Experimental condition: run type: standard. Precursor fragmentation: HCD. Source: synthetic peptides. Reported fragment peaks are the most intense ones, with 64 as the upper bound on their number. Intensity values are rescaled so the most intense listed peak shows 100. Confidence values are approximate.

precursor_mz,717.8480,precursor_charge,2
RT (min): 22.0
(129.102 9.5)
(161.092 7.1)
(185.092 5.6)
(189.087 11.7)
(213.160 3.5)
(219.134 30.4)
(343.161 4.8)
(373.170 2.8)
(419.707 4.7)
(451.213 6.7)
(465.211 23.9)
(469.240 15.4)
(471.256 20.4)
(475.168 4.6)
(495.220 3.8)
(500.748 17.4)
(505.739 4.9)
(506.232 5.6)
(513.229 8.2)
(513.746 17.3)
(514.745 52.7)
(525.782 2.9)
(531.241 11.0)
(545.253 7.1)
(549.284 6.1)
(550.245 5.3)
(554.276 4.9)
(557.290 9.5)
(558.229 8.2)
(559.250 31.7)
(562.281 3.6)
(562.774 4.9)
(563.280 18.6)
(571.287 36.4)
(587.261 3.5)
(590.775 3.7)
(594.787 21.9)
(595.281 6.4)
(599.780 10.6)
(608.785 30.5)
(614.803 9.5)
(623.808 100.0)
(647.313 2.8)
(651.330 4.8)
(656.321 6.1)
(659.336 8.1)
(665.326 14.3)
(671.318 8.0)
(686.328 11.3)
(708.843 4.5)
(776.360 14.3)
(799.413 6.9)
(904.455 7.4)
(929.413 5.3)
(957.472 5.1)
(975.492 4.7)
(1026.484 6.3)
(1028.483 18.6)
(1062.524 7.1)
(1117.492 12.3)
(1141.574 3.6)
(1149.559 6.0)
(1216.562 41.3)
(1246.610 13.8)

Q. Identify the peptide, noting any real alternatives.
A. TSPSSAKPSNC(cam)VIS (confident)

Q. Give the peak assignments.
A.
219.134 → y2
776.360 → y7
904.455 → y8
975.492 → y9
1062.524 → y10
1149.559 → y11
1246.610 → y12
623.808 → y12^2
189.087 → b2
373.170 → b4
531.241 → b6
659.336 → b7
957.472 → b10
1117.492 → b11
559.250 → b11^2
1216.562 → b12
608.785 → b12^2
665.326 → b13^2
614.803 → y12-H2O^2
513.229 → b6-H2O
550.245 → b11-H2O^2
599.780 → b12-H2O^2
656.321 → b13-H2O^2
161.092 → a2
708.843 → parent-H2O^2
185.092 → int SP
213.160 → int VI
343.161 → int PSSA
471.256 → int PSSAK
671.318 → int PSNC(cam)VI

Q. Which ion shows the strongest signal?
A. m/z 623.808 is identified as y12^2, representing the last 12 residues (PSSAKPSNCVIS), charge 2+.